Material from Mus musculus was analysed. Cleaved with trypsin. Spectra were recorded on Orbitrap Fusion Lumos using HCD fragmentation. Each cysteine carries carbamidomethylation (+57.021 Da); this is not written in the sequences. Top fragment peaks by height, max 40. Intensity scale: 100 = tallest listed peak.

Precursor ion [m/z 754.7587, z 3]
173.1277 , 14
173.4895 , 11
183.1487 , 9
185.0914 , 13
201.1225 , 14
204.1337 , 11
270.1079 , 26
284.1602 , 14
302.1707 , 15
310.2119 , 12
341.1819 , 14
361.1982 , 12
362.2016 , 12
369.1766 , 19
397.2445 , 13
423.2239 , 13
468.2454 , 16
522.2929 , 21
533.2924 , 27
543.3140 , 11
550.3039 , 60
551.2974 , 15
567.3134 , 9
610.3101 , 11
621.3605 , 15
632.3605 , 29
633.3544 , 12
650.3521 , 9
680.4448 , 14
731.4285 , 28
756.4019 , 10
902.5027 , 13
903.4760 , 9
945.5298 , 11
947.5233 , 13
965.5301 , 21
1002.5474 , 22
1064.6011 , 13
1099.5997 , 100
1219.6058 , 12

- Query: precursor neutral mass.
  2261.254 Da, calculated as (m/z − 1.00728) × 3.

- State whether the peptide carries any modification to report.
  No, there is none to report.

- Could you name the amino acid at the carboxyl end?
  K (lysine).

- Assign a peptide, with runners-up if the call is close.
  {"SLTIQPDPIVVPGDVVVSLEGK": 0.99}

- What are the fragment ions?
  173.1277 (a2) | 201.1225 (b2) | 204.1337 (y2) | 270.1079 (internal PGD) | 284.1602 (b3-H2O) | 302.1707 (b3) | 310.2119 (internal PIV) | 369.1766 (internal VPGD) | 397.2445 (b4-H2O) | 423.2239 (internal PDPI) | 468.2454 (internal PGDVV) | 522.2929 (internal PDPIV) | 533.2924 (y5) | 543.3140 (b5) | 550.3039 (y11²⁺) | 567.3134 (internal PGDVVV) | 621.3605 (internal PDPIVV) | 632.3605 (y6) | 731.4285 (y7) | 945.5298 (y9) | 947.5233 (b9-H2O) | 965.5301 (b9) | 1002.5474 (y10) | 1064.6011 (b10) | 1099.5997 (y11)

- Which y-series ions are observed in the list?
  y2, y5, y6, y7, y9, y10 and y11.

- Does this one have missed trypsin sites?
  Zero.

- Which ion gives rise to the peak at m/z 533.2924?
  m/z: 533.2924 | Ion: y5 | Description: the last 5 residues (SLEGK), charge 1+